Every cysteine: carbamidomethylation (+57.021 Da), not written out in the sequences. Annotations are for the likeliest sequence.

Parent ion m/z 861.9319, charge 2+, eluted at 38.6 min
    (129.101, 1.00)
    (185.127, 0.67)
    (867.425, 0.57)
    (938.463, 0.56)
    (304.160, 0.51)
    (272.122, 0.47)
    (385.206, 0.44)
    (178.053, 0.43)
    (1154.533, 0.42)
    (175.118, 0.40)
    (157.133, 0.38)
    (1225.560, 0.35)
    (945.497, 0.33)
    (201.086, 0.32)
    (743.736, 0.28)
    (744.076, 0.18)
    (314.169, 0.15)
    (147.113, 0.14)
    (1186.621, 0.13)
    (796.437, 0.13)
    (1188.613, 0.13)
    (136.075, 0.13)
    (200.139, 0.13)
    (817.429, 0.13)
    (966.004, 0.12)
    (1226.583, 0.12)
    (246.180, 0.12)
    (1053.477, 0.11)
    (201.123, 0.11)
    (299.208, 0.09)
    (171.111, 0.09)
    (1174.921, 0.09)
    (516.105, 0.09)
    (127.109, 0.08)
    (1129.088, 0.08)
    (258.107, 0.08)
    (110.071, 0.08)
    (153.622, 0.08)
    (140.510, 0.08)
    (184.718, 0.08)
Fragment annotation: y1 +R (175.118) | y2 +E (304.160) | y7 (867.425) | y8 +A (938.463) | y9 +D (1053.477) | y10 +T (1154.533) | y11 +A (1225.560) | b2 +LA (185.127) | b3 +E (314.169) | b4 +A (385.206) | a2 (157.133) | internal AE (201.086) | internal AEA (272.122) | Imm-H (110.071)
Potential peptides: {"LAEALATDAPLTHDER": "99%"}
PTMs: none | Precursor mass error: -5.3 ppm | Bond coverage: 10 of 15 | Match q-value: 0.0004 | Measured neutral mass: 1721.849 Da

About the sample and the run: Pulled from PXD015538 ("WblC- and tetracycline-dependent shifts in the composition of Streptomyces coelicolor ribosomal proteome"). Species of origin: Streptomyces coelicolor A3(2). YEME cultures treated with 0.25 µg/ml tetracycline for 2 h; 70S ribosomes purified by sucrose gradient, urea denatured, reduced, alkylated, trypsin digested, C18 cleaned; nanoLC C18 100 min gradient, Q Exactive HCD, label-free quantification in MaxQuant. Recorded for this sample: strain: A3(2); material: 70S ribosome fraction; genotype: wblC deletion mutant; treatment: tetracycline; dose: 0.25 µg/ml; time: 2 h. The digest was prepared with trypsin. The instrument in this experiment was Q Exactive; ions were fragmented by HCD.